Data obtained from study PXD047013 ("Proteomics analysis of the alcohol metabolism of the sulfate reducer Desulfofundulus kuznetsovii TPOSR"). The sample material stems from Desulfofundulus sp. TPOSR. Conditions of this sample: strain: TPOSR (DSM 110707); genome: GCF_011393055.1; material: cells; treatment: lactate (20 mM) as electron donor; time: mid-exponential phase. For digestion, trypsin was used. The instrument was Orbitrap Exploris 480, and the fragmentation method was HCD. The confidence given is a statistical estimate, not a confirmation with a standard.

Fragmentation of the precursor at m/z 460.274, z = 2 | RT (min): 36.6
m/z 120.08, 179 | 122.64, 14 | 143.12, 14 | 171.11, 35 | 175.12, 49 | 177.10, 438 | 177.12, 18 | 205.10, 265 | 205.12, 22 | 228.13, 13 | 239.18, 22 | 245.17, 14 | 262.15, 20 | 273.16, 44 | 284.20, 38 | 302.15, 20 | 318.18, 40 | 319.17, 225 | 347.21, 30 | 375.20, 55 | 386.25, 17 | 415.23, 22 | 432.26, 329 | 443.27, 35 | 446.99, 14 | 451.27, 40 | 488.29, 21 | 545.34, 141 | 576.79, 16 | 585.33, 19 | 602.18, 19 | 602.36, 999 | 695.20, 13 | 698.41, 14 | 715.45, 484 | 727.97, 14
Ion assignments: 175.12 = y1+, 262.15 = y2+, 319.17 = y3+, 432.26 = y4+, 545.34 = y5+, 602.36 = y6+, 715.45 = y7+, 205.10 = b2+, 318.18 = b3+, 375.20 = b4+, 488.29 = b5+, 302.15 = y3-NH3+, 415.23 = y4-NH3+, 585.33 = y6-NH3+, 177.10 = a2+, 347.21 = a4+, 451.27 = prec-H2O++, 143.12 = internal LG-CO, 171.11 = internal LG, 284.20 = internal LGL, 120.08 = Imm-F
Interpretation: GFLGLLGSR
Est. probability: 99%
Alternative assignments: none
Elemental formula: C42H70N12O11
Explained intensity: 92%
Cleavages seen: 7 of 8
Protein match: RNA-binding protein KhpB (khpB, A0A1M6D2K9)
Protein positions: 40-48
Observed mass: 918.533 Da
Order not shown by the fragments: G1-F2